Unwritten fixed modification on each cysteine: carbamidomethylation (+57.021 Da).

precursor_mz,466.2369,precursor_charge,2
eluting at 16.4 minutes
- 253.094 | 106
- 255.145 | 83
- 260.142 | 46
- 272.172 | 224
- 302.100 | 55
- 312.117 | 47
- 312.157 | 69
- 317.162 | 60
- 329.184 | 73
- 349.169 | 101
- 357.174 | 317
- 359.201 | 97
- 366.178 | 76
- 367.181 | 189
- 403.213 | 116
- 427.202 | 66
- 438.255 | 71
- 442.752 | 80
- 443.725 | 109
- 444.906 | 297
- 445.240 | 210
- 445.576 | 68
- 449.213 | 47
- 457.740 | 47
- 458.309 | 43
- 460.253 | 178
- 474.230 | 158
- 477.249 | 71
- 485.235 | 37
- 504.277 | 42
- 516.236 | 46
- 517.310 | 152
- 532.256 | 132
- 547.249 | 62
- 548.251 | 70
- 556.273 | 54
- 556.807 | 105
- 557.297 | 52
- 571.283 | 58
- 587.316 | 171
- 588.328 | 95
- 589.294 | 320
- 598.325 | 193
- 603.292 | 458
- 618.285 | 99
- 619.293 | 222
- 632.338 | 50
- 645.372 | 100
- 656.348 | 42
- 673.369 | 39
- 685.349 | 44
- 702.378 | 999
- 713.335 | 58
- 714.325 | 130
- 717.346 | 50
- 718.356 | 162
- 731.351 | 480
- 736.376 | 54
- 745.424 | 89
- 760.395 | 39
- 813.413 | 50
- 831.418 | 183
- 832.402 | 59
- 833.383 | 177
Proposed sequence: SLQAEMPR (confidence 98%)
Modified residues: none
Precursor mass error: -0.1 ppm
Intensity explained: 27%
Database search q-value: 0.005
Protein match: histidine kinase (MXAN_3879, Q1D5L4)
Location: 577-584
Ions assigned: 255.145 y2-NH3 | 272.172 y2 | 312.157 b3-NH3 | 329.184 b3 | 357.174 y6-H2O(2+) | 366.178 y6(2+) | 403.213 y3 | 532.256 y4 | 603.292 y5 | 713.335 y6-H2O | 714.325 y6-NH3 | 731.351 y6

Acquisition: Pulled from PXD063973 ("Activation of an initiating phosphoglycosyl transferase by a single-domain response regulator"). Sample organism: Myxococcus xanthus DK 1622. Enzymatic digestion was performed using trypsin. Spectra were acquired by HCD fragmentation; the instrument was Orbitrap Exploris 480.